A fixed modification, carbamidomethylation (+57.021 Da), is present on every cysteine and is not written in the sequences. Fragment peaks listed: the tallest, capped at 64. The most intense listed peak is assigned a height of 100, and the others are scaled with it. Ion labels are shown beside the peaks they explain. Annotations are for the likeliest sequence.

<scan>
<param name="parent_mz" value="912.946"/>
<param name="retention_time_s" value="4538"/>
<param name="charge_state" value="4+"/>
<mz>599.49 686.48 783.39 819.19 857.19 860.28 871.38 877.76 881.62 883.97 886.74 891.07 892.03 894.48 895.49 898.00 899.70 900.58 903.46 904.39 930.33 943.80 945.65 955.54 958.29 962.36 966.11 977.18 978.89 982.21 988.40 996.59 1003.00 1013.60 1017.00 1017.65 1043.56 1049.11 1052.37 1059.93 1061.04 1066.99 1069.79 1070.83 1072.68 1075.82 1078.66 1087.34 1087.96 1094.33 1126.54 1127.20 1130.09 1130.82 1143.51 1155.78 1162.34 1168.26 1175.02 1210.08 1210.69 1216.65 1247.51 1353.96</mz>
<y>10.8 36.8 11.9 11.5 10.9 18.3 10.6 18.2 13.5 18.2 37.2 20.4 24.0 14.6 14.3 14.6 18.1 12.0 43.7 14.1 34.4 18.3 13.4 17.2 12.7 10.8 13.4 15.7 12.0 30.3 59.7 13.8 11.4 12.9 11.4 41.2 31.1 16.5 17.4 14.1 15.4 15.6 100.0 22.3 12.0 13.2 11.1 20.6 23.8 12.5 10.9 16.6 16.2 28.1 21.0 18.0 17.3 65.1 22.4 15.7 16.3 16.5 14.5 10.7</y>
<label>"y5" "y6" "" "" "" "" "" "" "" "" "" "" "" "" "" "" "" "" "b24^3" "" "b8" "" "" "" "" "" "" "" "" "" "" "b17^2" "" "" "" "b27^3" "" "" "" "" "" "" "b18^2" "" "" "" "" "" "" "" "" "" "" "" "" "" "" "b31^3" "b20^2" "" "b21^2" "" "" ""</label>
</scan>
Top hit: LSWGYGEHN(deam)GPIHWNELFPIADGDQQSPIEIK (toss-up, 55%); or LSWGYGEHNGPIHWN(deam)ELFPIADGDQQSPIEIK (long shot, 15%); or LSWGYGEHNGPIHWNELFPIADGDQQSPIEIK selected as M+1 (long shot, 5%); or anything else (long shot, 25%)
Precursor neutral mass: 3647.755 Da

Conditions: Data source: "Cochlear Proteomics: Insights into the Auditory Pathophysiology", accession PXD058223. Sample source (organism): Mus musculus. Proteolysis was carried out with trypsin. Tandem mass spectra were obtained on LTQ Orbitrap Velos by means of CID fragmentation. The fragment scans are low resolution (about ±0.5 m/z).